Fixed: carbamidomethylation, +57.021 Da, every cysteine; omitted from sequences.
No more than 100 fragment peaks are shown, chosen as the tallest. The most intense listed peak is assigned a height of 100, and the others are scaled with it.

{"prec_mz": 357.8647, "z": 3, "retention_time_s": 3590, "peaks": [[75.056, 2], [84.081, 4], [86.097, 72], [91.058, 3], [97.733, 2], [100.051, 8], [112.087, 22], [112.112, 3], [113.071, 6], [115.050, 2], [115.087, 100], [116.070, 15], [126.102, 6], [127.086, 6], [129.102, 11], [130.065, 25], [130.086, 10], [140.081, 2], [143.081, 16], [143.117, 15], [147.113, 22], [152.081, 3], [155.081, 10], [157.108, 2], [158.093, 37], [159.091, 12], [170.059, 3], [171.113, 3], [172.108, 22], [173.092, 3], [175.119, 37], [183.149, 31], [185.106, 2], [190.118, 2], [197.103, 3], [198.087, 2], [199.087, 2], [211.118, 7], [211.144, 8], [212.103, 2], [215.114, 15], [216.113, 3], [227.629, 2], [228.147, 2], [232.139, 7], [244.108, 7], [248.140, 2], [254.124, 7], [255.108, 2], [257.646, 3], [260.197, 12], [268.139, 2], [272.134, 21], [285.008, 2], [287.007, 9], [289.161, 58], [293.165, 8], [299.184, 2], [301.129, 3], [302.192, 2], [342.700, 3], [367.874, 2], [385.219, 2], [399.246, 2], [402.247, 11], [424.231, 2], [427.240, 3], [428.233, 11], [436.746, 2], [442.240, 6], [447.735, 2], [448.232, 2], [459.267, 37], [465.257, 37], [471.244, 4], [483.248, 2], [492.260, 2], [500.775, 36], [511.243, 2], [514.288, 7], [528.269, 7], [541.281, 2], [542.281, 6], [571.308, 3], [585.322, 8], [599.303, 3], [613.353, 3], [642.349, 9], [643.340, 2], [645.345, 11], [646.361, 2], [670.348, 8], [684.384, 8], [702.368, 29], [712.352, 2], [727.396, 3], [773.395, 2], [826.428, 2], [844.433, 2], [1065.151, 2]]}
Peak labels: imm(L/I) at 86.10; imm(R-NH3) at 112.09; GG internal at 115.05; a2 at 115.09; b2 at 143.08; GL-CO internal at 143.12; y1-H2O at 157.11; y1-NH3 at 158.09; imm(W) at 159.09; GL internal at 171.11; a3 at 172.11; y1 at 175.12; y2-NH3 at 215.11; GW-CO internal at 216.11; GR[+14.0157] internal at 228.15; y2 at 232.14; GW internal at 244.11; y3-NH3 at 272.13; y3 at 289.16; AGR[+14.0157] internal at 299.18; GWG internal at 301.13; y4-NH3 at 385.22; a5 at 399.25; y4 at 402.25; b5 at 427.24; y8-NH3^2 at 428.23; y8^2 at 436.75; y5-NH3 at 442.24; y5 at 459.27; y9^2 at 465.26; GR[+14.0157]GW internal at 471.24; y10-NH3^2 at 492.26; y10^2 at 500.78; y6 at 645.35; y7 at 702.37
Possible identities:
1. AAGR[+14.0157]GWGLGGR (confidence 90%)
Modifications: methylation on R4 | Chemical formula: C46H74N18O12 | Monoisotopic mass: 1070.5734 Da | Mass error: -1.0 ppm | Backbone bonds with an ion: 10 of 10 | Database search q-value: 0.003 | Source protein: Alpha-protein kinase 3 (Alpk3, Q924C5) | Observed mass: 1070.572 Da

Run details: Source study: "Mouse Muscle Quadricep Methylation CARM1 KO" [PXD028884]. Species of origin: Mus musculus. Conditions of this sample: material: quadriceps muscle; genotype: CARM1 muscle knockout; extract: monomethyl arginine immunoaffinity enrichment. Protease: trypsin. Instrument: Q Exactive HF; fragmentation: HCD.